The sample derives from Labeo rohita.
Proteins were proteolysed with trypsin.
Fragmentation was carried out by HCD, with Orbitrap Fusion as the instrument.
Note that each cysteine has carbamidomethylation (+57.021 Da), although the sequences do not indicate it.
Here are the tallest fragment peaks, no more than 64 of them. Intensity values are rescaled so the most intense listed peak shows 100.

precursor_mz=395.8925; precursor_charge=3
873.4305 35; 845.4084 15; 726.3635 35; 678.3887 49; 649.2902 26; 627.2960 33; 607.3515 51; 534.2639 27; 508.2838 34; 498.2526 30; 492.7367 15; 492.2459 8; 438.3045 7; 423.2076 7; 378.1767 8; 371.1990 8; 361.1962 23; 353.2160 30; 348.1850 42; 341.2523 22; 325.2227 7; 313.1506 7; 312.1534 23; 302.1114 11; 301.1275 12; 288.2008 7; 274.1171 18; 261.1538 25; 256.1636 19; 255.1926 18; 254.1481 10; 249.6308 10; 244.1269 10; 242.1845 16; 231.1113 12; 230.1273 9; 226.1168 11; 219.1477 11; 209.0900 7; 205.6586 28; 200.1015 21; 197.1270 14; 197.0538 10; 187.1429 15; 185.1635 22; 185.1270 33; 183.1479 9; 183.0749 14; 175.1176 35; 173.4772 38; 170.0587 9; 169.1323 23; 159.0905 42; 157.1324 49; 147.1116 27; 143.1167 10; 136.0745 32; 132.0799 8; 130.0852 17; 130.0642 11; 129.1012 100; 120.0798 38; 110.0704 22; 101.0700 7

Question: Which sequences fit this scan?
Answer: IKVPVDWSNK (very high, 99%)

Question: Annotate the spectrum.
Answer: 129.1012 y1-H2O, 130.0852 y1-NH3, 147.1116 y1, 159.0905 immonium W, 242.1845 b2, 244.1269 y2-NH3, 261.1538 y2, 312.1534 PVD internal, 325.2227 KVP internal, 341.2523 b3, 348.1850 y3, 423.2076 y7++, 438.3045 b4, 534.2639 y4, 649.2902 y5, 845.4084 y7
Apparently also in the isolation window: LAQFVEHWR [z=3] - 175.1176 y1, 185.1270 b2, 361.1962 y2, 498.2526 y3, 627.2960 y4, 726.3635 y5, 873.4305 y6